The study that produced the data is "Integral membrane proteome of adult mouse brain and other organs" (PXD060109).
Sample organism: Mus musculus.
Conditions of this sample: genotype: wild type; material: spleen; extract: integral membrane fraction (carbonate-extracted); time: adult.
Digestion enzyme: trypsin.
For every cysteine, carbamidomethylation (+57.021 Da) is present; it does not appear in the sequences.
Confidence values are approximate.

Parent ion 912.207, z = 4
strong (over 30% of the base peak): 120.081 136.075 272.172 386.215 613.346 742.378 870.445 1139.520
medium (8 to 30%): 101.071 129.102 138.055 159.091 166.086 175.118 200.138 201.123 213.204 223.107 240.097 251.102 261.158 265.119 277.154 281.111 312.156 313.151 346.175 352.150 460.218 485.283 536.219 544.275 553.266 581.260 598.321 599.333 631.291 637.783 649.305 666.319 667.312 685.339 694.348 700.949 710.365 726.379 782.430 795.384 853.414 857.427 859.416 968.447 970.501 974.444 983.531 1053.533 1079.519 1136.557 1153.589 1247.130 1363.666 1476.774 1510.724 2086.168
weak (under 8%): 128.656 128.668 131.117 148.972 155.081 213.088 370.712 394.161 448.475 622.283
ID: SYTTQLTMNIPFQSIHFITYEFLQEQVNPR
ID confidence: 90%
Other candidates: none close
Matched intensity: 54%
Bonds covered: 14 of 29
Taxon: Mus musculus
Residues the ladder does not order: S1-Y2, T4-Q5, M8-I10, P11-F22
Assigned peaks: y1 at 175.118, y2 at 272.172, y3 at 386.215, y4 at 485.283, y5 at 613.346, y6 at 742.378, y7 at 870.445, y8 at 983.531, y20^2 at 1247.130, b2 at 251.102, b3 at 352.150, b5 at 581.260, b6 at 694.348, b7 at 795.384, y7-NH3 at 853.414, b18-NH3^2 at 1053.533, a2 at 223.107, a5 at 553.266, int(SI) at 201.123, int(FI) at 261.158, int(YT) at 265.119, int(TYE) at 394.161, int(PFQS) at 460.218, int(PFQSIH) at 710.365, Imm-Q at 101.071, Imm-F at 120.081, Imm-Y at 136.075